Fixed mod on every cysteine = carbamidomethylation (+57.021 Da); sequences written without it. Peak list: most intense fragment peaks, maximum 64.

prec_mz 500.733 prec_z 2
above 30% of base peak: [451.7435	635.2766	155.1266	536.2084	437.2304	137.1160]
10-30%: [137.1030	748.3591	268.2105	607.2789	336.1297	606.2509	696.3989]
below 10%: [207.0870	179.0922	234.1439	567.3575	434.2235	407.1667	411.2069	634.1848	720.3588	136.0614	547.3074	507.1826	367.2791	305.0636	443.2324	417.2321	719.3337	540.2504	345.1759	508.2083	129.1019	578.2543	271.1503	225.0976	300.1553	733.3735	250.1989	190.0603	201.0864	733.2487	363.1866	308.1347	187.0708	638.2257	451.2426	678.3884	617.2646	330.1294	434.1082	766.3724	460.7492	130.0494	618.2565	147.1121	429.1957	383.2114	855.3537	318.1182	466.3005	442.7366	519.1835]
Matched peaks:
y1+	155.1266
y2+	268.2105
y3+	367.2791
y5+	567.3575
y6+	696.3989
y7++	417.2321
b2+	305.0636
b3+	434.1082
b5+	634.1848
b6+	733.2487
y1-H2O+	137.1160
y2-H2O+	250.1989
y6-H2O+	678.3884
b2-H3PO4+	207.0870
b3-H3PO4+	336.1297
b4-H3PO4+	407.1667
b5-H3PO4+	536.2084
b6-H3PO4+	635.2766
b7-H3PO4+	748.3591
precursor-H3PO4++	451.7435
internal EA	201.0864
internal AEV	300.1553
internal EAE	330.1294
internal EAEV	429.1957
Peptide candidates:
1. S(ph)HEAEVLK(+8) (0.99)
Modified residues: phosphorylation on S1 and a heavy SILAC label on K8
Intensity explained: 64%
Precursor neutral mass: 999.451 Da
Stretches of unproven order: A4-E5

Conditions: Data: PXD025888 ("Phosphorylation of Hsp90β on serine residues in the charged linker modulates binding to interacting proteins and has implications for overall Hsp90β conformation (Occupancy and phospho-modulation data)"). Organism of origin: Homo sapiens. Which instrument? Orbitrap Fusion.